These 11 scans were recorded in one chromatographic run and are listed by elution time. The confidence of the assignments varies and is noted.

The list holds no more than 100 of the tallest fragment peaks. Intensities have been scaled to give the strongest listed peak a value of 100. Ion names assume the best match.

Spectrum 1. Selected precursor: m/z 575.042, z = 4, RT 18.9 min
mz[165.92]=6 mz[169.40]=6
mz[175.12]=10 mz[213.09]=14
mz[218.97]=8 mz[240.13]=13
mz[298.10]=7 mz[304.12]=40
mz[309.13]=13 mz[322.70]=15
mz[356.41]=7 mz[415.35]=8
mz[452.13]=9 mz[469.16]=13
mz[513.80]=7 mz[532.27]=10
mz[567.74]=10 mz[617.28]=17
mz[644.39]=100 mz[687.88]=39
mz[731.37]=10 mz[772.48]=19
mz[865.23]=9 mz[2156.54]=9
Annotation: 644.39 y_5, 687.88 y_11^2, 772.48 y_6, 617.28 b_11^2, 322.70 y_5^2, 213.09 PD internal, 469.16 b_4, 309.13 b_3, 731.37 PDVYQK internal, 452.13 b_4-17, 298.10 HC(cam) internal
Peptide call: GNHC(cam)PKPMPDVYQKPFRPK selected as M+1 - 90%

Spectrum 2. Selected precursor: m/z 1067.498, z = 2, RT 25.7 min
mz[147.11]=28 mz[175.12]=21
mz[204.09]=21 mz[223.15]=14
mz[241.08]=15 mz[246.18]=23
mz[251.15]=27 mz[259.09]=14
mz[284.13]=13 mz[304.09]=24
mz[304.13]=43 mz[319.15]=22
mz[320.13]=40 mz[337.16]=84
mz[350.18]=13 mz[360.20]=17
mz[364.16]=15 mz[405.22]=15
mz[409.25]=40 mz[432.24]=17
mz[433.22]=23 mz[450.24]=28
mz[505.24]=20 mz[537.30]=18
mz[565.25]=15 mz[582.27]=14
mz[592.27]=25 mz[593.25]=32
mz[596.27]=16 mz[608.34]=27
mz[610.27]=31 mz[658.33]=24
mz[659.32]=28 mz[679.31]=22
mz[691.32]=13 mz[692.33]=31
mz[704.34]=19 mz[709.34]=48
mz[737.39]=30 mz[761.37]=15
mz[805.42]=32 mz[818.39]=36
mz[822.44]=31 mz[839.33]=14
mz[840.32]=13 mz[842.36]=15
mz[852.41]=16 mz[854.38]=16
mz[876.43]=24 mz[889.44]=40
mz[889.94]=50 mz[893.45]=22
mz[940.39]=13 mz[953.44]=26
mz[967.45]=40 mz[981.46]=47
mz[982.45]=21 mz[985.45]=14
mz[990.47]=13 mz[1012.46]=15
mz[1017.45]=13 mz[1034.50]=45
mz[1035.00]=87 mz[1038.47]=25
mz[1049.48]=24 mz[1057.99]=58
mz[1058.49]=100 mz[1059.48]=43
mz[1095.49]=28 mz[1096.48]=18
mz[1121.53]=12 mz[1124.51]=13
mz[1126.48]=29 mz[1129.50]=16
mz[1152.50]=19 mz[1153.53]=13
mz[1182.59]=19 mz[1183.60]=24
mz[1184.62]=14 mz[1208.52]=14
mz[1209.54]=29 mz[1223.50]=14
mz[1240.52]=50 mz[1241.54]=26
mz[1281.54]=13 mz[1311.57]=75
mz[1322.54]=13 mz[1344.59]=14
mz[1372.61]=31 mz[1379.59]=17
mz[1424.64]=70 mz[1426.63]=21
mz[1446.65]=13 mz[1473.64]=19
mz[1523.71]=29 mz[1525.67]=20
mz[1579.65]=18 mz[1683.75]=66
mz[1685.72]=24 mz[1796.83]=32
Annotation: 1058.49 precursor-17^2, 337.16 b_3, 1311.57 y_11, 1424.64 y_12, 1683.75 y_14, 1057.99 precursor-18^2, 1240.52 y_10, 709.34 b_6, 320.13 b_3-17, 967.45 y_16^2, 409.25 y_3, 805.42 b_7-17, 593.25 b_5-17, 1796.83 y_15, 610.27 b_5, 692.33 b_6-17, 822.44 b_7, 737.39 y_6, 1126.48 y_9, 1523.71 y_13, 147.11 y_1, 450.24 b_4, 251.15 HL internal, 608.34 y_5, 592.27 b_5-18, 876.43 b_8-17, 246.18 y_2, 433.22 b_4-17, 893.45 b_8, 319.15 b_3-18, 1525.67 b_13, 537.30 y_4, 1579.65 b_14-17, 1379.59 b_12-17, 432.24 b_4-18, 852.41 y_7, 842.36 y_14^2, 223.15 HL-28 internal, 1223.50 y_10-17, 985.45 b_17-17^2, 691.32 b_6-18, 990.47 b_9-17
Peptide call: QAHLC(cam)VLANNC(cam)DEAQYVK selected as M+1 - 99%

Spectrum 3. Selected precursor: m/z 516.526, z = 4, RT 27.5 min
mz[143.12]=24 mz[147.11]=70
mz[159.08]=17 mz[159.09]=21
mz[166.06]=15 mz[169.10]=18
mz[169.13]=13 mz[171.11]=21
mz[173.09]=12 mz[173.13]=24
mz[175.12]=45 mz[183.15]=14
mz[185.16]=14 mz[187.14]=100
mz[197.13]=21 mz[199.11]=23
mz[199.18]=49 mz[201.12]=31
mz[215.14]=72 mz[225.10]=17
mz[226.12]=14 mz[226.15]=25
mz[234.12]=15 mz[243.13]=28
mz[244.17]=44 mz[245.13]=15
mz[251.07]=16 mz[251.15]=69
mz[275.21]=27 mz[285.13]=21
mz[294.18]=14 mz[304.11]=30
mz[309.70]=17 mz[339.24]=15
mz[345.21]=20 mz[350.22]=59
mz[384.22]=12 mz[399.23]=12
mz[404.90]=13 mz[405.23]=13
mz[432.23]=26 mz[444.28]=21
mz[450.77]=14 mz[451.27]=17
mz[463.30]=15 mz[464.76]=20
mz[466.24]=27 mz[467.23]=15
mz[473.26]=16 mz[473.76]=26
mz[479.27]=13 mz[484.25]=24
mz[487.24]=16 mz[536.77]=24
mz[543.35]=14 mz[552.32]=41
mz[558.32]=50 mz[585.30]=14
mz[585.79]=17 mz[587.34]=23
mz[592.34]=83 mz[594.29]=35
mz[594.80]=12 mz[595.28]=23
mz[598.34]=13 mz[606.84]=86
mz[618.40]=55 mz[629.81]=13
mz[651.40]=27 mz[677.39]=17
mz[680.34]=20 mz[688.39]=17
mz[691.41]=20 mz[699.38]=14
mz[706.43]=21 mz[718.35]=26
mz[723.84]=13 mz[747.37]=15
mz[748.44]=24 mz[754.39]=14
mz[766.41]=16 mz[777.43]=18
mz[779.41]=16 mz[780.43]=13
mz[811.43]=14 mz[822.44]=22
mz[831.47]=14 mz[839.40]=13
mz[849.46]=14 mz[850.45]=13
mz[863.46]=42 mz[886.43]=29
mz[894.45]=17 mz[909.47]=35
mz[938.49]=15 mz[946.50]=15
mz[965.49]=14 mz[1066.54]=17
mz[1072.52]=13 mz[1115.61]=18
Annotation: 147.11 y_1, 244.17 y_2, 594.29 b_10^2, 909.47 b_16^2, 226.15 y_2-18, 444.28 y_4, 285.13 b_2, 345.21 y_3, 688.39 y_6-18, 585.79 b_10-18^2+i, 487.24 b_8^2, 585.30 b_10-18^2, 543.35 y_5
Peptide call: FHKPGENYLTPAYVVTPK selected as M+2 - 85%; else none of these - 15%

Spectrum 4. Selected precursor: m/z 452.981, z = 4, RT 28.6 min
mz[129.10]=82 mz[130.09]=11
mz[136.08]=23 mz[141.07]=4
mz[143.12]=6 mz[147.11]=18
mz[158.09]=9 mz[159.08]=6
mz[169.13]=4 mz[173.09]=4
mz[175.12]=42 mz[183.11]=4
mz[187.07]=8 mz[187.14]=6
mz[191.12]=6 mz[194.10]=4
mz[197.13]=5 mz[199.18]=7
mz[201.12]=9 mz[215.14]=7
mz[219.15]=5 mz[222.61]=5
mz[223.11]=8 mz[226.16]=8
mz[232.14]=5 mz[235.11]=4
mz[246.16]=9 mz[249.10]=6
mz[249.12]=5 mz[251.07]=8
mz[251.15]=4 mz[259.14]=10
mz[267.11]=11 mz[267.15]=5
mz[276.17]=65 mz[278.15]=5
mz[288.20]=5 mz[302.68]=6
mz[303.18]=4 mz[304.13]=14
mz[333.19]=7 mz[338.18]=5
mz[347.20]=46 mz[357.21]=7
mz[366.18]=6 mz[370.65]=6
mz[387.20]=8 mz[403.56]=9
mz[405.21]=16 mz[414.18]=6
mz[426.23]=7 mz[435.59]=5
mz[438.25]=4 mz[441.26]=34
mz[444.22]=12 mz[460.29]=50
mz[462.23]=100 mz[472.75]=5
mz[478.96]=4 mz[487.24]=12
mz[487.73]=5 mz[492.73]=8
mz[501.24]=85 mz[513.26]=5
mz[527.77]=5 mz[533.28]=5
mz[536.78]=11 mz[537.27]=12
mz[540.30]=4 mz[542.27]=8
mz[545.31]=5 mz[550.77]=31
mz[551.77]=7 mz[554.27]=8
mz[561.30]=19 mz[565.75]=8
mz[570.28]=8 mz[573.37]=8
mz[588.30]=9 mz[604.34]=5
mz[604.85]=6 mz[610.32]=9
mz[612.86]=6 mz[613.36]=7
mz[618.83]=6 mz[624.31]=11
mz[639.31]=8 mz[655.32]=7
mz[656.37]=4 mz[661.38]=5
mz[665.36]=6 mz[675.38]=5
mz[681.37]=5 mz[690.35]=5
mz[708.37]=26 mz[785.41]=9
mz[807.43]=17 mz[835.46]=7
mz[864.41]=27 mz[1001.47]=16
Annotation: 462.23 y_4, 501.24 b_9^2, 276.17 y_2, 175.12 y_1, 550.77 b_10^2, 864.41 b_8, 708.37 y_6, 561.30 y_5, 807.43 y_7, 405.21 y_3, 1001.47 b_9, 537.27 y_9^2, 444.22 y_4-18, 624.31 b_11^2, 267.11 EH internal, 259.14 y_2-17, 588.30 b_6, 158.09 y_1-17, 187.07 GE internal, 387.20 y_3-18, 223.11 y_4-17^2, 639.31 y_11^2, 570.28 b_6-18, 426.23 b_4-18, 357.21 b_3, 249.10 EH-18 internal, 159.08 GE-28 internal, 414.18 FEH internal, 222.61 y_4-18^2, 472.75 y_8^2, 513.26 b_5-18, 194.10 y_3-18^2
Peptide call: KLDSSGFEHVFVGETR selected as M+1 - 99%

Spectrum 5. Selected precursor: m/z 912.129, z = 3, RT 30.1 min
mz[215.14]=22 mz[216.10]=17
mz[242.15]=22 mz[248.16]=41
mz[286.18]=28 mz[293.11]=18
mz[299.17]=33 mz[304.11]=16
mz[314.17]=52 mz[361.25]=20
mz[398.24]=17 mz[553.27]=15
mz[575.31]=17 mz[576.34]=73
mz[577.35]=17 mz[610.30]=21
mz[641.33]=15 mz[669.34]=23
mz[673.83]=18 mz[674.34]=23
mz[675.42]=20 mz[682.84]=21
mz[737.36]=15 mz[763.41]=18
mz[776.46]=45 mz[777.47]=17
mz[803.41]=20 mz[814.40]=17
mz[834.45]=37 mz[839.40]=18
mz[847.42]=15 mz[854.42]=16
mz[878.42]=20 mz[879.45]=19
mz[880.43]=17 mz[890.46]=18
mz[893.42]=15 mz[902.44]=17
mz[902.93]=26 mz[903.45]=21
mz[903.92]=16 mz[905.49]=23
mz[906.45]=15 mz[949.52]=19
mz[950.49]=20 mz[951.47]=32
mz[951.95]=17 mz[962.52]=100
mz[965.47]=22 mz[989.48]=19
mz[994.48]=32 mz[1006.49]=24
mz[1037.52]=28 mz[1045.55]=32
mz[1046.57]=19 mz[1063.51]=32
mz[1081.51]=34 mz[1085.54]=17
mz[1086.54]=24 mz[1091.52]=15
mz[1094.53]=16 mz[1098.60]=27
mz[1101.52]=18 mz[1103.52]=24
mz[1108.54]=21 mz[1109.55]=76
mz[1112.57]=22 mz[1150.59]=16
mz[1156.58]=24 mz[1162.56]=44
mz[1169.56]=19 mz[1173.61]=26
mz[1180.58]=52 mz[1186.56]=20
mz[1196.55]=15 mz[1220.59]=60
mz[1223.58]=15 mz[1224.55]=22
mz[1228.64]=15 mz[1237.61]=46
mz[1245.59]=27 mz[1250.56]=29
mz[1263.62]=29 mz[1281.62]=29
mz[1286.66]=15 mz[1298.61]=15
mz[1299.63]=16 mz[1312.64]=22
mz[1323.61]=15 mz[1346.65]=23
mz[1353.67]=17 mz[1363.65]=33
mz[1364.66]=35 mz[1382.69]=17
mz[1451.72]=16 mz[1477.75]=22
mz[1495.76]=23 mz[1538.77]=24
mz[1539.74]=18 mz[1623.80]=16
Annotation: 962.52 y_9, 1109.55 y_10, 576.34 y_5, 1220.59 y_11-17, 1180.58 b_11, 1237.61 y_11, 776.46 y_7, 1162.56 b_11-18, 248.16 y_2, 834.45 b_8, 1364.66 b_13-18, 1081.51 b_10, 299.17 b_3, 994.48 b_9, 1063.51 b_10-18, 1045.55 y_10-64, 1281.62 b_12, 1263.62 b_12-18, 1173.61 y_11-64, 905.49 y_8, 1495.76 b_14, 215.14 TL internal, 1477.75 b_14-18, 242.15 LQ internal, 610.30 y_11-18^2, 682.84 b_13-18^2, 803.41 b_15-18^2, 675.42 y_6, 1186.56 b_22^2, 361.25 y_3, 763.41 b_7, 1382.69 b_13, 216.10 SQ internal, 398.24 b_4, 1623.80 b_15, 1451.72 y_13, 641.33 b_12^2
Peptide call: GLQVVEHAC(cam)SVTTLQM(ox)GETVSQITK selected as M+2 - 99%

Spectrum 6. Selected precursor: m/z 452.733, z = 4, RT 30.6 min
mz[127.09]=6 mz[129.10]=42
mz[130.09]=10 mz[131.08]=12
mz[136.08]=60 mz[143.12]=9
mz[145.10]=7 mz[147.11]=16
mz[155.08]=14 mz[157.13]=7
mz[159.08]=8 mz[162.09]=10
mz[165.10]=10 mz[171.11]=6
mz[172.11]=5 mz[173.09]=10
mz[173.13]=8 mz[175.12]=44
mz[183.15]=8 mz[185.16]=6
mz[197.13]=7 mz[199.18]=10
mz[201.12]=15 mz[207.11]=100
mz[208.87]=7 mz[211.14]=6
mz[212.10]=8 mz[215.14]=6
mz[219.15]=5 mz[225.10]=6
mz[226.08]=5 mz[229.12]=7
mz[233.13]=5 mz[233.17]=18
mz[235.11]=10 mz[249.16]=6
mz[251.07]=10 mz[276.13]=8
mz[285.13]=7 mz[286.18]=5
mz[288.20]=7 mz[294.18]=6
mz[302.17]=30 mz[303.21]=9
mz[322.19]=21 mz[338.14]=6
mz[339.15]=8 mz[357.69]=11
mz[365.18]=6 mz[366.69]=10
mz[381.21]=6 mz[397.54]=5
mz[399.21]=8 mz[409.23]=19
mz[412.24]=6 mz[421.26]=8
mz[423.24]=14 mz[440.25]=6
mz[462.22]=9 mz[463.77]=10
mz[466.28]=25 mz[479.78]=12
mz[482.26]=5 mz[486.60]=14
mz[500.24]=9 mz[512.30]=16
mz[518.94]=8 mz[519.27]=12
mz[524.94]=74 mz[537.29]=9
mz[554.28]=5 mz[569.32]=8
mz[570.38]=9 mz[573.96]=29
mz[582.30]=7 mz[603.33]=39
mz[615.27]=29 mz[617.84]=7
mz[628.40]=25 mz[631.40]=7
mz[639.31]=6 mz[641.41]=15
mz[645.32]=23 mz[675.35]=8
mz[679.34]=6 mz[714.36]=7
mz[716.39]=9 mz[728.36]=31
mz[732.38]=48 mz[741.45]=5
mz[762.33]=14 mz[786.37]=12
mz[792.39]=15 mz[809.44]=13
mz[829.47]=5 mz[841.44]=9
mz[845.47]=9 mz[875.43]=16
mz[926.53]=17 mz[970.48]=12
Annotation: 207.11 a_2, 524.94 y_12^3, 136.08 immonium Y, 732.38 y_5, 175.12 y_1, 603.33 y_4, 302.17 y_4^2, 573.96 y_13^3, 466.28 y_3, 201.12 VE-28 internal, 486.60 y_11^3, 423.24 y_6^2, 479.78 y_7^2, 357.69 y_5-18^2, 366.69 y_5^2, 235.11 b_2, 537.29 y_8^2, 500.24 DRVE internal, 845.47 y_6, 303.21 y_2, 714.36 y_5-18, 229.12 VE internal
Peptide call: SFDRVEDLIEHYKR selected as M+1 - 99%

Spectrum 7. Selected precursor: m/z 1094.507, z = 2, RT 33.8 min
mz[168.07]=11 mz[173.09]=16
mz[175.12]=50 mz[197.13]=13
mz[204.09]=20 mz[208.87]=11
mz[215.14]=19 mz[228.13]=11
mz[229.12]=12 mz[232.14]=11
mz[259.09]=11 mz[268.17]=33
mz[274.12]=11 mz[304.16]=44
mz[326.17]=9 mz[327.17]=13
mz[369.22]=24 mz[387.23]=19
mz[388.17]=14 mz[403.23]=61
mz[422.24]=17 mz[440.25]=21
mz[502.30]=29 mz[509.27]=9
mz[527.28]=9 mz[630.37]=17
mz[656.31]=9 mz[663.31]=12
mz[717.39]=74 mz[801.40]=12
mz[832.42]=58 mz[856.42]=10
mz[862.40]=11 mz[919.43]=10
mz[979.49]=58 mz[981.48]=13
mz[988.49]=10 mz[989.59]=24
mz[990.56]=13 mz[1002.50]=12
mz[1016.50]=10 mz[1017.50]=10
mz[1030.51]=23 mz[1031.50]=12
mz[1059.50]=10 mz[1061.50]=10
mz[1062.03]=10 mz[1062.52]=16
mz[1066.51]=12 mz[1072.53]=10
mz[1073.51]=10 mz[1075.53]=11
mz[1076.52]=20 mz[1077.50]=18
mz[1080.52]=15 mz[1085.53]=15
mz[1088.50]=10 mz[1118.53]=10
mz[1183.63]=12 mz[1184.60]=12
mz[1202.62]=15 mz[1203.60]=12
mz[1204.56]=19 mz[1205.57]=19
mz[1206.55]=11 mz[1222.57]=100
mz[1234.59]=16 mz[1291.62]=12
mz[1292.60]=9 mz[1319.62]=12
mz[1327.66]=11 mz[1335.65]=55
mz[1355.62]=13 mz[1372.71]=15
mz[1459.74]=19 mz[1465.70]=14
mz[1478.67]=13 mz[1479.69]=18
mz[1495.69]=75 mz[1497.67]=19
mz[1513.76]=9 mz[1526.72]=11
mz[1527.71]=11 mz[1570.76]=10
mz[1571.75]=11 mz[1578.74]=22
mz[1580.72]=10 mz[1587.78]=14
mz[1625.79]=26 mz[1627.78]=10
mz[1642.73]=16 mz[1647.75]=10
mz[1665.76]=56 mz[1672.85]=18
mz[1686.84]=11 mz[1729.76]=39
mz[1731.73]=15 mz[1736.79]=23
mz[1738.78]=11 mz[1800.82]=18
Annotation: 1222.57 y_10, 1495.69 y_12, 717.39 y_6, 403.23 y_3, 832.42 y_7, 979.49 y_8, 1665.76 y_14-64, 1335.65 y_11, 175.12 y_1, 304.16 y_2, 1729.76 y_14, 268.17 b_3-18, 502.30 y_4, 369.22 b_4-18, 1736.79 y_15-64, 1578.74 y_13-64, 440.25 b_5-18, 1076.52 y_9-17, 215.14 TL internal, 1205.57 y_10-18+i, 1204.56 y_10-18, 387.23 b_4, 1800.82 y_15, 630.37 y_5, 1642.73 y_13, 173.09 b_2, 1355.62 b_12, 197.13 TL-18 internal, 1478.67 y_12-17, 229.12 VE internal, 1075.53 y_9-18, 274.12 C(cam)L internal, 228.13 QV internal, 527.28 b_6-18
Peptide call: ATLTASM(ox)C(cam)LENFDSQVVER selected as M+1 - 99%

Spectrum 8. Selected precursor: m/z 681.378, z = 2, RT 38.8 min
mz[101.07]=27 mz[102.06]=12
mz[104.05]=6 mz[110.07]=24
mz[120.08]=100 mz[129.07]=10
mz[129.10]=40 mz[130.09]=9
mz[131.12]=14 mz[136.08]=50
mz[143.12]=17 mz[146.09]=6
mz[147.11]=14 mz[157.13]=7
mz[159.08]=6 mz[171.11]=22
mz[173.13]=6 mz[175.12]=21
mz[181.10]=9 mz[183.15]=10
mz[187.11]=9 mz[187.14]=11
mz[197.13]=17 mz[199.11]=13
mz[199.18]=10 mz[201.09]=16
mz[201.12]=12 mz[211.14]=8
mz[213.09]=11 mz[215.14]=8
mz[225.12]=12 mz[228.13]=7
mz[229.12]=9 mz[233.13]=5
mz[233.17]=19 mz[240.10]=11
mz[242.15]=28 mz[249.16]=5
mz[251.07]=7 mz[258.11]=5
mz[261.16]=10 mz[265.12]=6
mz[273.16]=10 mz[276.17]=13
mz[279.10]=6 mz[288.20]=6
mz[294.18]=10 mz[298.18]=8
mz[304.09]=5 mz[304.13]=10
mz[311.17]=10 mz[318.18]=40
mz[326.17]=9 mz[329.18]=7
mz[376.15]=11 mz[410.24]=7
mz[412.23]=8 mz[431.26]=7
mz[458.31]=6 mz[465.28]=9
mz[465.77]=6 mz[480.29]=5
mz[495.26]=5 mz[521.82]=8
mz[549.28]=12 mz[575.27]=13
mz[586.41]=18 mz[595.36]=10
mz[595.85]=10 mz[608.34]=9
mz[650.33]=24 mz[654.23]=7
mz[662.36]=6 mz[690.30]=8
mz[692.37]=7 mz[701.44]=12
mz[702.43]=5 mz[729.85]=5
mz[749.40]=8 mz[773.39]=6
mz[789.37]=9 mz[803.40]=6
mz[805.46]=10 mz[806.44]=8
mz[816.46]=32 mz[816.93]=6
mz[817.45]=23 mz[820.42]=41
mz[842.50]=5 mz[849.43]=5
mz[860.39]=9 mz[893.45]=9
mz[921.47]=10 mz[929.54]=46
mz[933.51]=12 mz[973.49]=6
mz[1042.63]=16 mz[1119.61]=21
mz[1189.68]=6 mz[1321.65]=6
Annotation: 120.08 immonium F, 820.42 y_7, 129.10 y_1-18, 242.15 b_2, 101.07 immonium Q, 1119.61 y_10, 147.11 y_1, 933.51 y_8, 225.12 b_2-17, 294.18 y_2, 311.17 b_3-18, 130.09 y_1-17, 608.34 y_5, 326.17 LPD internal, 329.18 b_3, 410.24 b_4-18, 803.40 y_7-17, 495.26 y_4
Peptide call: IQSVLPDLSNFK selected as M+1 - 99%

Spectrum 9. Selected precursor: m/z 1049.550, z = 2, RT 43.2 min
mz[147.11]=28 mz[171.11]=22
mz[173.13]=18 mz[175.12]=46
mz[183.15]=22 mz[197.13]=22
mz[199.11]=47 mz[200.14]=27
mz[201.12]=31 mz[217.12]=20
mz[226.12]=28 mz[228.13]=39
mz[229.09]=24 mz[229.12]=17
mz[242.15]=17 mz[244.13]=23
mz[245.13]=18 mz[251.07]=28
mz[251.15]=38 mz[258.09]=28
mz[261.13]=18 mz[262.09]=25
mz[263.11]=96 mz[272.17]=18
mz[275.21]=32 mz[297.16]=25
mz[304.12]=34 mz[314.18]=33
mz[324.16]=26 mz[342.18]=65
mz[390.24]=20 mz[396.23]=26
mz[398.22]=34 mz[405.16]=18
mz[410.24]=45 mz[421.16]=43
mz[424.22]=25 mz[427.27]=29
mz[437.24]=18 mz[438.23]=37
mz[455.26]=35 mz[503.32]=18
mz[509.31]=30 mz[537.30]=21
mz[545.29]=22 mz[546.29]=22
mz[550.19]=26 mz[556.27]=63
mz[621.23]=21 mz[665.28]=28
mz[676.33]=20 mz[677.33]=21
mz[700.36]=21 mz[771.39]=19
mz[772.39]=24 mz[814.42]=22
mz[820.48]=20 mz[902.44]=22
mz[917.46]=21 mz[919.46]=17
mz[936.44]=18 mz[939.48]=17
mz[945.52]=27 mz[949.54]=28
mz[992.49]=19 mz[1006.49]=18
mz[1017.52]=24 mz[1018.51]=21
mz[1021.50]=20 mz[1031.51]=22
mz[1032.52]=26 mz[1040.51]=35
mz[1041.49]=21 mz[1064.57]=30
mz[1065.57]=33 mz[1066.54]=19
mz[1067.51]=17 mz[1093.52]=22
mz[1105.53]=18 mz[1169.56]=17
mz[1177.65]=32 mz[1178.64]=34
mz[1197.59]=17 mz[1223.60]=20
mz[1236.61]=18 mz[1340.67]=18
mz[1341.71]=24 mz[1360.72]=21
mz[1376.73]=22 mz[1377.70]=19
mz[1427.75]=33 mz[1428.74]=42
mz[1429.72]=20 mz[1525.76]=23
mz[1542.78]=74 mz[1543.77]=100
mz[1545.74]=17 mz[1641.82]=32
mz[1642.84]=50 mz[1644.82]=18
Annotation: 1542.78 y_13, 342.18 b_4, 1642.84 y_14+i, 1428.74 y_12+i, 228.13 b_3, 438.23 b_5-17, 455.26 b_5, 1427.75 y_12, 1065.57 y_9+i, 314.18 a_4, 1641.82 y_14, 1177.65 y_10, 275.21 y_2, 1064.57 y_9, 427.27 a_5, 949.54 y_8, 147.11 y_1, 200.14 a_3, 1032.52 b_10, 229.09 GGN internal, 1525.76 y_13-17, 171.11 b_2, 902.44 b_9-17, 537.30 b_6-17, 820.48 y_7, 390.24 y_3, 503.32 y_4, 919.46 b_9
Peptide call: LGGNLVDSYLDEGFLLDKK selected as M+2 - 99%

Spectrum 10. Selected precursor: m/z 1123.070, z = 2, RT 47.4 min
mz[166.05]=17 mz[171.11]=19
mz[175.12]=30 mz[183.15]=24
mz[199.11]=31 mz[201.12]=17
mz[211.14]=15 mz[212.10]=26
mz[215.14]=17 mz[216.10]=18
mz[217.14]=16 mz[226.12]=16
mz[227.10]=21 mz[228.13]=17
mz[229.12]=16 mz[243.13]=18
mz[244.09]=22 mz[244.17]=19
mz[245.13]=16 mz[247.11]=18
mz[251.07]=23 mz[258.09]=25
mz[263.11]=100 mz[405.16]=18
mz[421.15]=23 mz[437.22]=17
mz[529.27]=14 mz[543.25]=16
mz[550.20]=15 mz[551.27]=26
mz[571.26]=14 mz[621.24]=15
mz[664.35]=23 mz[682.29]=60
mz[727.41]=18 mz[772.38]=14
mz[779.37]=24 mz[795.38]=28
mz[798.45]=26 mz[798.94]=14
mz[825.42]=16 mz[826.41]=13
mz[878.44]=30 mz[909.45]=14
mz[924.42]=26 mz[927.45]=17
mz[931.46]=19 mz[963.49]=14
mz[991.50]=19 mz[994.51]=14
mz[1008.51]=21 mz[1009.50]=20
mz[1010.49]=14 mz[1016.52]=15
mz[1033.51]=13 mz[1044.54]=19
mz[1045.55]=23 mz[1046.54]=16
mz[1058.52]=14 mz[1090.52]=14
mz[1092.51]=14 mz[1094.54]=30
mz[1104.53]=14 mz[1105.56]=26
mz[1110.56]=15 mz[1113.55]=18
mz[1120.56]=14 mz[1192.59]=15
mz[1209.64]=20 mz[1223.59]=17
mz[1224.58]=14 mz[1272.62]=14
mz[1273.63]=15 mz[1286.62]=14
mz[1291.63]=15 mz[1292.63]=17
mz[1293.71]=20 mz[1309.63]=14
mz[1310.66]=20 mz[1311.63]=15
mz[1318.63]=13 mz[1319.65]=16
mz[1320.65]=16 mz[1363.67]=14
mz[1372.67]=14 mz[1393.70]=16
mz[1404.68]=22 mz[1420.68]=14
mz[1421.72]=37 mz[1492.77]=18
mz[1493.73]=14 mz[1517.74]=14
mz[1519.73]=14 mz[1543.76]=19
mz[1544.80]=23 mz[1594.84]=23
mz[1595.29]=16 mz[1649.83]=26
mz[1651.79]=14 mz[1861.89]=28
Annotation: 175.12 y_1, 1404.68 y_11, 727.41 b_7, 1113.55 precursor-18^2, 927.45 y_7, 529.27 y_4, 1090.52 y_8, 772.38 y_6-18, 909.45 y_7-18, 1517.74 y_12
Peptide call: TDVAVQIISNLYHNFPEQR selected as M+1 - 45%; else none of these - 55%

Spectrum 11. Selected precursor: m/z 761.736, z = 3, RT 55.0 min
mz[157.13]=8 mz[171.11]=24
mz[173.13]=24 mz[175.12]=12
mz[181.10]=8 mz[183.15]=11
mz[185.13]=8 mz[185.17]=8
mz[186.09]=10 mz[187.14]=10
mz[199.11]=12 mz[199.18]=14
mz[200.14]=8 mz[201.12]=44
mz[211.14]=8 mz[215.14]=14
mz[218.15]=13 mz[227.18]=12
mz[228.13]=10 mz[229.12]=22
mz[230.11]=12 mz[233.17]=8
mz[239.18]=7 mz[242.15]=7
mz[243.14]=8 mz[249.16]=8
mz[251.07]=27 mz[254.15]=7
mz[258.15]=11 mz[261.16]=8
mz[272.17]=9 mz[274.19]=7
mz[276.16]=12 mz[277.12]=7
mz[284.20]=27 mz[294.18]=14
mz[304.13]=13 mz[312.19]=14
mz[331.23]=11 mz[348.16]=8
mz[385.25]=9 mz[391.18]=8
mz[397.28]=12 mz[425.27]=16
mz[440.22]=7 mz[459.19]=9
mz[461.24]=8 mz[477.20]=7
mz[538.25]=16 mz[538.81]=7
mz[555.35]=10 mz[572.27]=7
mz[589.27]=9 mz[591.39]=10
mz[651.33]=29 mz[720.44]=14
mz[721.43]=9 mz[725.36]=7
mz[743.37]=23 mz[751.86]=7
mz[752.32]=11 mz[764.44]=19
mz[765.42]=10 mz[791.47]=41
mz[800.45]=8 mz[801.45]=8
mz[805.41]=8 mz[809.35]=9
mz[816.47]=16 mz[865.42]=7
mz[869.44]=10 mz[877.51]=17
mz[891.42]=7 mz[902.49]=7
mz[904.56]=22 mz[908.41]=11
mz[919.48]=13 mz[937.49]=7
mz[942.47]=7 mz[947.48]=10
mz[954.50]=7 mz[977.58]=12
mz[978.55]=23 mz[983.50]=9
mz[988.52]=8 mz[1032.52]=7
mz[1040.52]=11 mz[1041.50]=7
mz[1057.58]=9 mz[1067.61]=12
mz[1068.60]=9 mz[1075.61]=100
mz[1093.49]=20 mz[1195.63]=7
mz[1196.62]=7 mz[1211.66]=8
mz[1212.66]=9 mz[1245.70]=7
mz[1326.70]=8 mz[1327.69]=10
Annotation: 1075.61 y_9, 201.12 a_2, 651.33 y_5, 978.55 y_8, 229.12 b_2, 1093.49 b_10, 877.51 y_7, 538.25 y_4, 425.27 IPTL internal, 294.18 IPT-18 internal, 312.19 IPT internal, 276.16 y_2, 258.15 y_2-18, 908.41 b_8, 752.32 b_6, 765.42 y_14^2, 809.35 b_7, 1057.58 y_9-18, 589.27 b_5, 391.18 y_3, 440.22 b_4-18, 1245.70 y_11
Peptide call: DLTQMYGVQGIPTLILFDEK selected as M+2 - 99%

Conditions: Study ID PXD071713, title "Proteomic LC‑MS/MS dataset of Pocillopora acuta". The sample derives from Pocillopora acuta. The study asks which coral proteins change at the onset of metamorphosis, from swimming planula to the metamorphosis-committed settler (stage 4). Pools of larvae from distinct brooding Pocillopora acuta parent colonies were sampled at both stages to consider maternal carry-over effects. The sample: material: whole larvae (pool of 10); time: planula larva. The peptides result from digestion with trypsin. Setup: Q Exactive HF, HCD.